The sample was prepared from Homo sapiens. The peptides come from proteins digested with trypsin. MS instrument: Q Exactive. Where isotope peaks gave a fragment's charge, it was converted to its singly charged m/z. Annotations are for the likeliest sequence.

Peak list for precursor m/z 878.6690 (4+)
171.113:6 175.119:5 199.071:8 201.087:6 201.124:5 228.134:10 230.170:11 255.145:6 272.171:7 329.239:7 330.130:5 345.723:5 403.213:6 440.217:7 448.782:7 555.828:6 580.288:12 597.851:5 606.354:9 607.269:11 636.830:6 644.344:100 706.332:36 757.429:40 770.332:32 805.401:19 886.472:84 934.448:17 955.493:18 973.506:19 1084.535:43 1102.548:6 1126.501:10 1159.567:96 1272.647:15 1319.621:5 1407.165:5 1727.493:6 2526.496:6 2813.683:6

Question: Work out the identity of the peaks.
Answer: internal GL at 171.11, y1+ at 175.12, internal AE at 201.09, internal VQ at 228.13, intact tag at 230.17, y2-NH3+ at 255.15, y2+ at 272.17, b1+ at 329.24, internal AEE at 330.13, y3+ at 403.21, y5+ at 607.27, b4+ at 644.34, y6-CH4SO+ at 706.33, b5+ at 757.43, y6+ at 770.33, y7-CH4SO+ at 805.40, b6+ at 886.47, y8-CH4SO+ at 934.45, b7-H2O+ at 955.49, b7+ at 973.51, b8-H2O+ at 1084.54, b8+ at 1102.55, y9+ at 1126.50, b9+ at 1159.57, b10+ at 1272.65

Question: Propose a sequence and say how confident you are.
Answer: {"[+229.1629]-VAEDLESEGLMAEEVQAVQQQEVYGM[+15.9949]MPR": "probable, 90%", "[+229.1629]-VAEDLESEGLMAEEVQAVQQQEVYGMM[+15.9949]PR": "outside chance, 5%"}
The site of the modification is ambiguous.

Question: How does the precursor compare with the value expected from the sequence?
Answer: m/z calculated: 878.6703. Resulting error: -1.4 ppm.